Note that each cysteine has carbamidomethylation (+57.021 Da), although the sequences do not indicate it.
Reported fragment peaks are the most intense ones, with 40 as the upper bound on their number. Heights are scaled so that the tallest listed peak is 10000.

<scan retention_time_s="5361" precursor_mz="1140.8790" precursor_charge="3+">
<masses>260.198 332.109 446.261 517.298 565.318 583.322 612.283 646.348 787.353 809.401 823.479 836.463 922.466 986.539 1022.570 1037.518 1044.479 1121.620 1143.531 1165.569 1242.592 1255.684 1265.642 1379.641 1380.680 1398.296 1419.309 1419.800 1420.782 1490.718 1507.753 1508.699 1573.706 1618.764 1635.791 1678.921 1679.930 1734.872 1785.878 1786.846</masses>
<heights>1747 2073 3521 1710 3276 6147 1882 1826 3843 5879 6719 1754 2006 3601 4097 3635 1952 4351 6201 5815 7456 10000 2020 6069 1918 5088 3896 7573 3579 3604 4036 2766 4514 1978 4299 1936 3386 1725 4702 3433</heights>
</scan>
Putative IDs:
1. LQGTREEDDVVSEDLVQQDVQDLYEAGELK (prob. 0.99)
Molecular formula: C144H230N38O58 | Monoisotopic mass: 3419.6216 Da | Explained intensity: 49% | Bonds covered: 15 of 29 | From protein: Annexin A6 (ANXA6, P08133) | Protein positions: 162-191 | Species: Homo sapiens | Precursor neutral mass: 3419.615 Da
Peak annotations: 260.198 [y(2)]; 332.109 [internal-SED]; 446.261 [y(4)]; 517.298 [y(5)]; 646.348 [y(6)]; 787.353 [b(14) 2+]; 809.401 [y(7)]; 1037.518 [y(9)]; 1044.479 [b(9)]; 1143.531 [b(10)]; 1165.569 [y(10)]; 1242.592 [b(11)]; 1379.641 [y(12)]; 1490.718 [y(13)-NH3]; 1507.753 [y(13)]; 1573.706 [b(14)]; 1618.764 [y(14)-NH3]; 1635.791 [y(14)]; 1734.872 [y(15)]; 1785.878 [b(16)]

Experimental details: The sample is from Homo sapiens. The sample: material: lung tissue; clinical group: adjacent non-malignant lung tissue; method: nanoLC-MS/MS, Q Exactive Plus, data-dependent, label-free. Fragmentation type: HCD.